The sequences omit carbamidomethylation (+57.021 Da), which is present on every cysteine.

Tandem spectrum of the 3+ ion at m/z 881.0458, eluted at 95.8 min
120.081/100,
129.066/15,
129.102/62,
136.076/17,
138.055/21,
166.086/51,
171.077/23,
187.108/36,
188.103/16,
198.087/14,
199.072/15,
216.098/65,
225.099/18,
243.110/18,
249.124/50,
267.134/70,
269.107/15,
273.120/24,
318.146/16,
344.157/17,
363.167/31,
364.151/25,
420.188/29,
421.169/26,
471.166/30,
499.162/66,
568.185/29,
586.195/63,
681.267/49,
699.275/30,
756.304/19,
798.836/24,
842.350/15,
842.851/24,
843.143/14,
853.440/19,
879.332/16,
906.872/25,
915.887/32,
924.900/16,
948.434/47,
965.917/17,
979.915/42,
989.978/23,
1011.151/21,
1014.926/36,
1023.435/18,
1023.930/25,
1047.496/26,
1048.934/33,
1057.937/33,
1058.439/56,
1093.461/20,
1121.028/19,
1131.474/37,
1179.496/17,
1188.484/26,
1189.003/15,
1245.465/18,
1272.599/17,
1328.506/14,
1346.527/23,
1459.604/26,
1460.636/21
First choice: DDMHSLGSSAEDTLHSFQSSAGNTF
Assignment confidence: 0.99
Mods: none | Elemental formula: C109H161N31O44S | Monoisotopic mass: 2640.1034 Da | Matched intensity: 70% | From protein: Ankyrin-1-like isoform X1 (LOC113497879, A0A7E5VYS0) | Organism: Trichoplusia ni | Precursor neutral mass: 2640.116 Da | Stretches of unproven order: D1-H4, S8-D12, S20-N23
Assignments:
120.081/100 <immonium F>,
129.066/15 <internal AG>,
129.102/62 <unassigned>,
136.076/17 <unassigned>,
138.055/21 <unassigned>,
166.086/51 <y1>,
171.077/23 <unassigned>,
187.108/36 <unassigned>,
188.103/16 <internal QS-CO>,
198.087/14 <internal QS-H2O>,
199.072/15 <unassigned>,
216.098/65 <internal QS>,
225.099/18 <internal HS>,
243.110/18 <internal AGN>,
249.124/50 <y2-H2O>,
267.134/70 <y2>,
269.107/15 <internal MH>,
273.120/24 <internal GNT>,
318.146/16 <unassigned>,
344.157/17 <internal AGNT>,
363.167/31 <y3-H2O>,
364.151/25 <y3-NH3>,
420.188/29 <y4-H2O>,
421.169/26 <y4-NH3>,
471.166/30 <a4>,
499.162/66 <b4>,
568.185/29 <b5-H2O>,
586.195/63 <b5>,
681.267/49 <b6-H2O>,
699.275/30 <b6>,
756.304/19 <b7>,
798.836/24 <b15++>,
842.350/15 <b16++>,
842.851/24 <b16++ 13C>,
843.143/14 <unassigned>,
853.440/19 <unassigned>,
879.332/16 <unassigned>,
906.872/25 <b17-H2O++>,
915.887/32 <b17++>,
924.900/16 <unassigned>,
948.434/47 <unassigned>,
965.917/17 <unassigned>,
979.915/42 <b18++>,
989.978/23 <unassigned>,
1011.151/21 <unassigned>,
1014.926/36 <b19-NH3++>,
1023.435/18 <b19++>,
1023.930/25 <b19++ 13C>,
1047.496/26 <unassigned>,
1048.934/33 <unassigned>,
1057.937/33 <b20-H2O++>,
1058.439/56 <b20-NH3++>,
1093.461/20 <b21-H2O++>,
1121.028/19 <unassigned>,
1131.474/37 <unassigned>,
1179.496/17 <b23-NH3++>,
1188.484/26 <unassigned>,
1189.003/15 <unassigned>,
1245.465/18 <b12>,
1272.599/17 <unassigned>,
1328.506/14 <b13-H2O>,
1346.527/23 <b13>,
1459.604/26 <b14>,
1460.636/21 <unassigned>

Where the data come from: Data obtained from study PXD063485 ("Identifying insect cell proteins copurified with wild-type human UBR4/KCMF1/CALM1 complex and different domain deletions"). The sample comes from Trichoplusia ni. Digestion enzyme: Asp-N. Recorded with HCD fragmentation (instrument: Orbitrap Exploris 480).